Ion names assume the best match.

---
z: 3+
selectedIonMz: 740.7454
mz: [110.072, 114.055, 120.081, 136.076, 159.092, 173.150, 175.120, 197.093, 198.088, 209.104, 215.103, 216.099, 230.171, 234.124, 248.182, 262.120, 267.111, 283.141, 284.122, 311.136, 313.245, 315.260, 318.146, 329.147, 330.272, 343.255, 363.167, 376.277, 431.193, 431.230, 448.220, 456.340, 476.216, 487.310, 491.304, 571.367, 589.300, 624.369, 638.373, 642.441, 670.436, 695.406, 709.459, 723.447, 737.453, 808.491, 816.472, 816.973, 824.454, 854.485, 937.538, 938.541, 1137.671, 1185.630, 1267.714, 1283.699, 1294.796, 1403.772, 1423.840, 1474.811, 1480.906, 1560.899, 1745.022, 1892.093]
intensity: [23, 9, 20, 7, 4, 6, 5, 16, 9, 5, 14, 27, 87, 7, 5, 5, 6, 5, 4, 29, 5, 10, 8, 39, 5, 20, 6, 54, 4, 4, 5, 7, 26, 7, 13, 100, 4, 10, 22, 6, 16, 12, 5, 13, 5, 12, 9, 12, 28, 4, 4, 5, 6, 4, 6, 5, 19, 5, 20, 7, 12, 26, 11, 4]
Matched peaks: 376.277 (y1 +K(+229.16)), 491.304 (y2 +D), 638.373 (y3 +F), 824.454 (y4 +W), 937.538 (y5 +I), 1294.796 (y6 +K(+229.16)), 1423.840 (y7 +E), 1560.899 (y8 +H), 816.472 (y9++ +A), 1745.022 (y10 +L), 1892.093 (y11 +F), 114.055 (b1 +(+42.01)-A), 215.103 (b2 +T), 329.147 (b3 +N), 476.216 (b4 +F), 589.300 (b5 +L), 1283.699 (b9), 197.093 (b2-H2O), 311.136 (b3-H2O), 448.220 (a4), 198.088 (internal-TN-H2O), 209.104 (internal-AH), 216.099 (internal-TN), 234.124 (internal-NF-CO), 262.120 (internal-NF), 267.111 (internal-HE), 363.167 (internal-TNF), 487.310 (internal-EK(+229.16)), 624.369 (internal-HEK(+229.16)), 695.406 (internal-AHEK(+229.16)), 737.453 (internal-HEK(+229.16)I), 110.072 (immonium H), 120.081 (immonium F), 159.092 (immonium W), 230.171 (tag ion), 816.973 (y9++ M+1)
Top candidate: (+42.01)-ATNFLAHEK(+229.16)IWFDK(+229.16), 0.99
Formula: C100[13C]8H160N22[15N]2O26
Bonds covered: 13 of 13
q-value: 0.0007
Protein: Elongation factor 1-delta (EEF1D, P29692)
Protein positions: 2-15
Organism: Homo sapiens
Observed mass: 2219.214 Da
Residues whose order the peaks leave open: none

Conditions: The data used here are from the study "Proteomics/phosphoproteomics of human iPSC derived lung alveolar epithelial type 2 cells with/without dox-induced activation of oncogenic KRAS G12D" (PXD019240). The sample was sourced from Homo sapiens. Digestion protease: trypsin. These spectra were measured on Q Exactive HF-X. Processing: isotope clusters collapsed and converted to charge 1; other peaks left as measured.